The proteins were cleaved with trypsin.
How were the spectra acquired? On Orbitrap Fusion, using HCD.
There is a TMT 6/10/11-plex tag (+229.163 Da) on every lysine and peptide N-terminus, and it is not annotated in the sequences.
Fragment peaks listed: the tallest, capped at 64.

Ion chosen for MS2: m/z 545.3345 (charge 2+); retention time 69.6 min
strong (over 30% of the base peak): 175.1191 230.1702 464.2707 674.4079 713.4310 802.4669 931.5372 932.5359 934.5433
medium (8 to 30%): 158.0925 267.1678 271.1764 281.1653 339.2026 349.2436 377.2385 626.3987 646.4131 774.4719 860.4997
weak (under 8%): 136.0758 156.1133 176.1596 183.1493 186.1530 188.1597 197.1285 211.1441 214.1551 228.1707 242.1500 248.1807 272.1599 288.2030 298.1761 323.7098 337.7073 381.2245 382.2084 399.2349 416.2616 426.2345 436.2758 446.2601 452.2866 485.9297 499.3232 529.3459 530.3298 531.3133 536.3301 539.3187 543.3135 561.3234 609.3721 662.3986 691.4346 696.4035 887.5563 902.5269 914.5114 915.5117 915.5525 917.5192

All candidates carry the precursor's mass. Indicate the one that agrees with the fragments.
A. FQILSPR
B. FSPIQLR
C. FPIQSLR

B (FSPIQLR). Count the b and y ions that match: 4 for A, 12 for B and 6 for C.

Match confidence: 0.99
Fragment annotation:
* 175.1191 = y1
* 288.2030 = y2
* 416.2616 = y3
* 529.3459 = y4
* 626.3987 = y5
* 713.4310 = y6
* 377.2385 = b1
* 464.2707 = b2
* 561.3234 = b3
* 674.4079 = b4
* 802.4669 = b5
* 915.5525 = b6
* 158.0925 = y1-NH3
* 271.1764 = y2-NH3
* 399.2349 = y3-NH3
* 609.3721 = y5-NH3
* 696.4035 = y6-NH3
* 446.2601 = b2-H2O
* 543.3135 = b3-H2O
* 349.2436 = a1
* 436.2758 = a2
* 646.4131 = a4
* 774.4719 = a5
* 887.5563 = a6
* 536.3301 = parent-H2O^2
* 183.1493 = internal PI-CO
* 211.1441 = internal PI
* 214.1551 = internal IQ-CO
* 242.1500 = internal IQ
* 298.1761 = internal SPI
* 339.2026 = internal PIQ
* 426.2345 = internal SPIQ
* 452.2866 = internal PIQL
* 230.1702 = whole tag